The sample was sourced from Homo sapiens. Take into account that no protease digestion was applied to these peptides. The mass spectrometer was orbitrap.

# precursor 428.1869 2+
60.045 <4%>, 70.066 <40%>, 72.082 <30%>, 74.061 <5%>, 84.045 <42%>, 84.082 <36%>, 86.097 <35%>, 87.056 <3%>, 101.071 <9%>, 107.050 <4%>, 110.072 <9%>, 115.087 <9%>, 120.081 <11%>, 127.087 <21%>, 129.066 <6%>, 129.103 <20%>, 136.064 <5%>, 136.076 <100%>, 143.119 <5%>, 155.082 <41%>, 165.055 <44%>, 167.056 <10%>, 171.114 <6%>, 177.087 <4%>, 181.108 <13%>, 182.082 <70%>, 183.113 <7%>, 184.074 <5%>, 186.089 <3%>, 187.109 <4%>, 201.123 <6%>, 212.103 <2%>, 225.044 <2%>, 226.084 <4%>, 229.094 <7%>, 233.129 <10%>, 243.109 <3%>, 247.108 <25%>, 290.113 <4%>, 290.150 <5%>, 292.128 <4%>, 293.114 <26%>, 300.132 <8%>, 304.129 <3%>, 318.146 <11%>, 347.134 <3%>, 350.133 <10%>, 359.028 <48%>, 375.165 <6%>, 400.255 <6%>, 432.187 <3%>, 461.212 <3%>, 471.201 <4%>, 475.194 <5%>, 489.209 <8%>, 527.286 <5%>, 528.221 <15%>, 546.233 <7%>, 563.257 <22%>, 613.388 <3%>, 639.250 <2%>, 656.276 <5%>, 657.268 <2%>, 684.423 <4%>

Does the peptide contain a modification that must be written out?
No, there is none to report.

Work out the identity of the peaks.
70.07 imm. P, 84.05 imm. Q-NH3, 101.07 imm. Q, 127.09 a2, 136.08 imm. Y, 155.08 b2, 182.08 y1, 186.09 int(GQ), 229.09 int(GGGG), 243.11 int(GGQ), 290.15 a3, 292.13 y2-H2O, 293.11 y2-NH3, 300.13 b3-H2O, 318.15 b3, 350.13 y3-NH3, 375.17 b4, 432.19 b5, 461.21 a6, 471.20 b6-H2O, 489.21 b6, 528.22 b7-H2O, 546.23 b7, 656.28 b8-H2O, 657.27 b8-NH3

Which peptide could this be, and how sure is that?
GPYGGGGQY (prob. 0.99)

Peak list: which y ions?
y1.